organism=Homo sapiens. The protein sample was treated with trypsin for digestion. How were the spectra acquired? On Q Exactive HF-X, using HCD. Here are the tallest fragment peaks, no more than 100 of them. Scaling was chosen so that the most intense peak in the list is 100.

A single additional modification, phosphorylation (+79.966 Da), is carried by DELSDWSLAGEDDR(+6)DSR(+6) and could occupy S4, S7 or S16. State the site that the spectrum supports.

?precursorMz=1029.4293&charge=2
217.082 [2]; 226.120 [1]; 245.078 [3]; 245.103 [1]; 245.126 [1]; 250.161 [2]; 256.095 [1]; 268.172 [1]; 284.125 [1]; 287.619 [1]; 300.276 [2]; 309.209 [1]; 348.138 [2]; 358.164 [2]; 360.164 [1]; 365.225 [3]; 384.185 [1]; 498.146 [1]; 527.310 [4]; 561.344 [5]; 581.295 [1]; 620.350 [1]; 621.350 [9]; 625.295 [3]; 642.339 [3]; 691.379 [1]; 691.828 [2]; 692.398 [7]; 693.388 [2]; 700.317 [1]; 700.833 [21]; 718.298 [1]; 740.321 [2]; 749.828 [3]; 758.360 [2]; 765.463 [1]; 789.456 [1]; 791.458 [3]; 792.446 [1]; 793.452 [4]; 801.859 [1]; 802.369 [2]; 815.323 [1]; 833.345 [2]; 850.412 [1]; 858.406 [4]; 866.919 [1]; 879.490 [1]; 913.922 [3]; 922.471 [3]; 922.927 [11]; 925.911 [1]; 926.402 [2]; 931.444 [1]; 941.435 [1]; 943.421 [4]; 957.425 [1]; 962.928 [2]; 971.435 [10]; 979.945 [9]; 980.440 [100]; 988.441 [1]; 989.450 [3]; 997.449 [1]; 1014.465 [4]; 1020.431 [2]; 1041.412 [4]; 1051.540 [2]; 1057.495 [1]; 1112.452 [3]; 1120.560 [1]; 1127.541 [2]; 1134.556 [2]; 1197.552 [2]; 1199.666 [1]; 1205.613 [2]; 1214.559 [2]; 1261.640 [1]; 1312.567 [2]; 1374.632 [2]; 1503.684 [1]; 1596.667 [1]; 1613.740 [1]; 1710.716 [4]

S16 bears the modification, and the peptide is DELSDWSLAGEDDR(+6)DS(ph)R(+6). What is seen for y8 at 1041.412, y9 at 1112.452 and b15 at 1710.716 fits S16 and does not fit S7. When tested against y8 at 1041.412, y9 at 1112.452 and b15 at 1710.716, the placement at S16 holds and the placement at S4 does not.

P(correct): 99%
Ion assignments: y2 = 348.138 | y4 = 625.295 | y5 = 740.321 | y8 = 1041.412 | y9 = 1112.452 | y11 = 1312.567 | y12++ = 749.828 | b2 = 245.078 | b3 = 358.164 | b7 = 833.345 | b15 = 1710.716 | y2-H3PO4 = 250.161 | y4-H3PO4 = 527.310 | y5-H3PO4 = 642.339 | y8-H3PO4 = 943.421 | y9-H3PO4 = 1014.465 | y10-H3PO4 = 1127.541 | y12-H3PO4++ = 700.833 | y13-NH3 = 1596.667 | y13-H3PO4++ = 758.360 | y14-H3PO4++ = 801.859 | y15-H3PO4++ = 858.406 | y16-H3PO4++ = 922.927 | y16-H2O++ = 962.928 | b7-H2O = 815.323 | a2 = 217.082 | precursor-H3PO4++ = 980.440 | precursor-H2O++ = 1020.431